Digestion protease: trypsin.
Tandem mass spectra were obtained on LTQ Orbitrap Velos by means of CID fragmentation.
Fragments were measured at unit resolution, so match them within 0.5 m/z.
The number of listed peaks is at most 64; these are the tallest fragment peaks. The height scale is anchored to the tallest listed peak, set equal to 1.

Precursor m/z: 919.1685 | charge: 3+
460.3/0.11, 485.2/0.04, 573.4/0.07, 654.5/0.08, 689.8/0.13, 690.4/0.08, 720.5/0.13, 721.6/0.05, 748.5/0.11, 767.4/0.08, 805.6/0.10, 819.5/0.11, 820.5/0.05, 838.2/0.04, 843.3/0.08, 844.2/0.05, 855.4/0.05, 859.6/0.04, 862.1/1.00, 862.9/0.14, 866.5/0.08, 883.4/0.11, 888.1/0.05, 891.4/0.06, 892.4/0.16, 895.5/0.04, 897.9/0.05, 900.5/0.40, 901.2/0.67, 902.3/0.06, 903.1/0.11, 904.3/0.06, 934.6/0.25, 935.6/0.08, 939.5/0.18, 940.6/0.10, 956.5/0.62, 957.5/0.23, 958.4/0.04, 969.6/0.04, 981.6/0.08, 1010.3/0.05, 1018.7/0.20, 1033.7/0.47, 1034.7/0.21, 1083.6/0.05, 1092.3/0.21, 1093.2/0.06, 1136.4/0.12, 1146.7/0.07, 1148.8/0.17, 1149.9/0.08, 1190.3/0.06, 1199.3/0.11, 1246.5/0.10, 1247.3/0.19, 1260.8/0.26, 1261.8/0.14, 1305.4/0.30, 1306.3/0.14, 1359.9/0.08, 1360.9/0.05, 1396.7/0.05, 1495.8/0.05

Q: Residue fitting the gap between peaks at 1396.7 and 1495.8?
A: Gap: 99.1 | Match: valine (V) | Residue mass: 99.1

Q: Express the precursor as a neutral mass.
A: It is 2754.484 Da, since (m/z − 1.00728) × 3 gives that value.

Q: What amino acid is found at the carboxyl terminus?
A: Lysine (K)

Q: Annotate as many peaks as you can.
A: 460.3 y4 | 573.4 y5 | 720.5 y6 | 819.5 y7 | 934.6 y8 | 1033.7 y9 | 1146.7 y10 | 1260.8 y11 | 1359.9 y12 | 900.5 y16^2 | 1136.4 y20^2 | 485.2 b4 | 956.5 b8 | 1396.7 b12 | 1495.8 b13 | 748.5 b13^2 | 805.6 b14^2 | 862.1 b15^2 | 1018.7 b18^2 | 1092.3 b19^2 | 1148.8 b20^2 | 1199.3 b21^2 | 1305.4 b23^2 | 939.5 b8-NH3 | 689.8 b12-H2O^2 | 1190.3 b21-H2O^2 | 721.6 y6 13C | 820.5 y7 13C | 935.6 y8 13C | 940.6 b8-NH3 13C | 957.5 b8 13C | 1034.7 y9 13C | 1261.8 y11 13C | 1360.9 y12 13C

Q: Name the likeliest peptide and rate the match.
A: LQNEPM[Oxidation]NIPETLVNLVDVFITLVK 99%

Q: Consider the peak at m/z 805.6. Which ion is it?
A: Peak at m/z 805.6, assigned b14^2: the first 14 residues (LQNEPMNIPETLVN), charge 2+.

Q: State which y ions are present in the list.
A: y4, y5, y6, y7, y8, y9, y10, y11, y12, y16 and y20.

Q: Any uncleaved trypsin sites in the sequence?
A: Missed cleavages: none.

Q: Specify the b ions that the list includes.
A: b4, b8, b12, b13, b14, b15, b18, b19, b20, b21 and b23.